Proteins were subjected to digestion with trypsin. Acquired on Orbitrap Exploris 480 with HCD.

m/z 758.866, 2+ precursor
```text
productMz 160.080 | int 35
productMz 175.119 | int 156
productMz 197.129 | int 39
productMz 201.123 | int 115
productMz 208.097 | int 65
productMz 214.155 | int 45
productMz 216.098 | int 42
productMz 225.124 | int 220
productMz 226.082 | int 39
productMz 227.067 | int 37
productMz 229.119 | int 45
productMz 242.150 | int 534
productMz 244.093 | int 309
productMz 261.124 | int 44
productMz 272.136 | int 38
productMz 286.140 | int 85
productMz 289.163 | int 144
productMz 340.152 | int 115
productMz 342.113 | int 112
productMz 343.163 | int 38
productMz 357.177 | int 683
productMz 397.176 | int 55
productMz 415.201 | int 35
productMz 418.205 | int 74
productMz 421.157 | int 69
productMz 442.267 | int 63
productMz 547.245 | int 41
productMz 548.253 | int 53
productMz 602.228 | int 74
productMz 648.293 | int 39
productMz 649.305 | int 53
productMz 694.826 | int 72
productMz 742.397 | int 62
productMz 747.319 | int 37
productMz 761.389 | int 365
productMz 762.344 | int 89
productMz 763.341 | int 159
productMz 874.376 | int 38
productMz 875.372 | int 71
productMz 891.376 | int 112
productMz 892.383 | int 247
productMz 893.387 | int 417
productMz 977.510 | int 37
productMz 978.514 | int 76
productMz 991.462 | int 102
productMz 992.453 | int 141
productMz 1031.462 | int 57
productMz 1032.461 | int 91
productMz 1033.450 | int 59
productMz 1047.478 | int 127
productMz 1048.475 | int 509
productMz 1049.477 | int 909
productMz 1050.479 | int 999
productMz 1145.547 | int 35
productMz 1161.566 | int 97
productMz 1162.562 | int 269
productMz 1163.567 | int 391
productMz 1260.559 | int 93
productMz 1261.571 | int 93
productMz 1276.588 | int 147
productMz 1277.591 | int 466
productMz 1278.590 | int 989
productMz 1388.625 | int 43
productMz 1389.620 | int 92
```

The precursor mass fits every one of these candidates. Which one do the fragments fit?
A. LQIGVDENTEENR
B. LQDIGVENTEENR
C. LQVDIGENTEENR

B
Series b and y, matched ions: 8 for A, 10 for B and 8 for C.

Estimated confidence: confident
Identified fragments: y1+ (175.119), y2+ (289.163), y3+ (418.205), y4+ (547.245), y5+ (648.293), y6+ (762.344), y7+ (891.376), y9+ (1047.478), b2+ (242.150), b3+ (357.177), y2-NH3+ (272.136), b2-NH3+ (225.124), b3-NH3+ (340.152), a2+ (214.155), internal DIG (286.140), internal VEN (343.163)